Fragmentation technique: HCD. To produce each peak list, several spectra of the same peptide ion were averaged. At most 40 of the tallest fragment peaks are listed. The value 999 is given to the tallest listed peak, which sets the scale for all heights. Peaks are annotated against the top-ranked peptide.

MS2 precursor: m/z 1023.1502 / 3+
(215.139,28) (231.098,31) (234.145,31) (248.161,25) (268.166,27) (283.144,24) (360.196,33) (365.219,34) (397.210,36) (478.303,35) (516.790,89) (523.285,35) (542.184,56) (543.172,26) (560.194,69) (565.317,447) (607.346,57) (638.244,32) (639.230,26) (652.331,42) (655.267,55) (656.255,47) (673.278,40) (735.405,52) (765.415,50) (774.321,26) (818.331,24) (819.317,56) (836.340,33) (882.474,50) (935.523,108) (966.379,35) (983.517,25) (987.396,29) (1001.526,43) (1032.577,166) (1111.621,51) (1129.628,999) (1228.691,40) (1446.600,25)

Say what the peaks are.
248.161 y2+
523.285 y4+
652.331 y5+
765.415 y6+
935.523 y8+
1032.577 y9+
516.790 y9++
1129.628 y10+
565.317 y10++
1228.691 y11+
560.194 b5+
673.278 b6+
836.340 b7+
1446.600 b11+
1111.621 y10-H2O+
542.184 b5-H2O+
543.172 b5-NH3+
655.267 b6-H2O+
656.255 b6-NH3+
818.331 b7-H2O+
819.317 b7-NH3+
966.379 b8-NH3+
215.139 internal-TL
231.098 internal-TE
268.166 internal-PGL
360.196 internal-YVP
365.219 internal-PPGL
478.303 internal-PPGLL
607.346 internal-PPGLLE

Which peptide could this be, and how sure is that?
DDNNTLYFYNWTEYVPPGLLEQFTK
Confidence: near certain

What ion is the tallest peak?
The identity of the m/z 1129.628 peak is y10+: the last 10 residues (PPGLLEQFTK), charge 1+.

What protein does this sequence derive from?
Spermidine/putrescine-binding periplasmic protein (potD, P0AFK9), residues 24 to 48.

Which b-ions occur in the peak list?
b5, b6, b7 and b11.